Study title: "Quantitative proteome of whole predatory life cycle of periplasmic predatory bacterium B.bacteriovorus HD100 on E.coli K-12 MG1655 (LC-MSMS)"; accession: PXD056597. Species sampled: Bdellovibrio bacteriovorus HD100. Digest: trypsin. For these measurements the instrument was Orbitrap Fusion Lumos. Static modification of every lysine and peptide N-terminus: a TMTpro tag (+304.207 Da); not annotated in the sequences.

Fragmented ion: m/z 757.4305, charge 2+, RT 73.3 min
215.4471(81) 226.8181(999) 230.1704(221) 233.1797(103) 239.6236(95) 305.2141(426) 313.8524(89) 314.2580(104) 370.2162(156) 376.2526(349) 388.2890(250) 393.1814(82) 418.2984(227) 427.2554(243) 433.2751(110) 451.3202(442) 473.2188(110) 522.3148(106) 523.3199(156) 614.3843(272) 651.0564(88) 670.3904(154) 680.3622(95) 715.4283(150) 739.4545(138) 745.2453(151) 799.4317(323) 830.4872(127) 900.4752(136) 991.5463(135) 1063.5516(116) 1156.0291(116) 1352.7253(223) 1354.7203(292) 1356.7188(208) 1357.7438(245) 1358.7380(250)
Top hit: AFFETYK
Probability correct: 99%
Alternative assignments: none found
Mods: only the fixed ones
Formula: C61[13C]14H110N10[15N]4O18
Precursor error: -0.6 ppm
Matched intensity: 35%
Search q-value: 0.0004
Protein match: dTDP-glucose 4,6-dehydratase (rmlB, Q6MLY4)
Protein positions: 174-180
Measured neutral mass: 1512.846 Da
Stretches of unproven order: none
Labelled peaks:
m/z 305.2141: whole tag
m/z 376.2526: b1
m/z 451.3202: y1
m/z 523.3199: b2
m/z 614.3843: y2
m/z 670.3904: b3
m/z 715.4283: y3
m/z 799.4317: b4
m/z 900.4752: b5
m/z 991.5463: y5
m/z 1063.5516: b6